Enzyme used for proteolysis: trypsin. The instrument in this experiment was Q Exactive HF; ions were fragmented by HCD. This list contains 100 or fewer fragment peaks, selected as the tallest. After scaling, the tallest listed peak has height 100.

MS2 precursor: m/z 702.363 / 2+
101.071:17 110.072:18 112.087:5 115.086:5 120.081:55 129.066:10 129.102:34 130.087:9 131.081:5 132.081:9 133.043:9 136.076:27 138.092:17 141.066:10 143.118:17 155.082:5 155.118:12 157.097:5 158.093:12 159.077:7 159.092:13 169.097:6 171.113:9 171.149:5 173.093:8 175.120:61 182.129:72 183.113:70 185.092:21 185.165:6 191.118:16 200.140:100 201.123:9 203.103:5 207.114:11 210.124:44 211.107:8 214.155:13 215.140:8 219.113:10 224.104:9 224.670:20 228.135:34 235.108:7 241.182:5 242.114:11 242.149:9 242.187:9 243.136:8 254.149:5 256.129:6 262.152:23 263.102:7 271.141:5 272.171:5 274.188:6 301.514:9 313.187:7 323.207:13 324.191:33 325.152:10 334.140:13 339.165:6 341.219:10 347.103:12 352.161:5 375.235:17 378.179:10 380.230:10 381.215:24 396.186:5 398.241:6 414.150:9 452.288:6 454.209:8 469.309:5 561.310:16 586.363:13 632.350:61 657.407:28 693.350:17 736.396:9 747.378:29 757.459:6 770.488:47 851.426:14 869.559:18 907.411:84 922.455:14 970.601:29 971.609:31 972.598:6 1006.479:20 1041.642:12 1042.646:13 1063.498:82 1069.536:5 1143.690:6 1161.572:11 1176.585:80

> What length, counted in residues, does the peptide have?
It contains 12 residues.

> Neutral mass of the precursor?
1402.711 Da, obtained as 2 × (m/z − 1.00728).

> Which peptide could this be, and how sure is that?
{"QVLGVC(cam)DAWLSR": "99%"}

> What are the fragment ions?
200.140	a2
907.411	y7
1063.498	y9
1176.585	y10
183.113	int LS-H2O
632.350	y5
175.120	y1
210.124	b2-H2O
129.102	int GV-CO
228.135	b2
324.191	b3-NH3
747.378	y6
381.215	b4-NH3
262.152	y2
1006.479	y8
375.235	y3
693.350	precursor-H2O 2+
101.071	a1
143.118	int LG-CO
561.310	y4
323.207	b3-H2O
159.092	Imm-W
158.093	y1-NH3
347.103	int C(cam)DA
380.230	b4-H2O
341.219	b3
171.113	int LG
133.043	Imm-C(cam)
201.123	int LS
211.107	b2-NH3
454.209	y7 2+
398.241	b4
112.087	Imm-R-NH3
157.097	int GV

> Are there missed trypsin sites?
Missed cleavages: none.

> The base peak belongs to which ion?
The m/z 200.140 peak is a2, meaning the first 2 residues (QV), charge 1+, minus CO.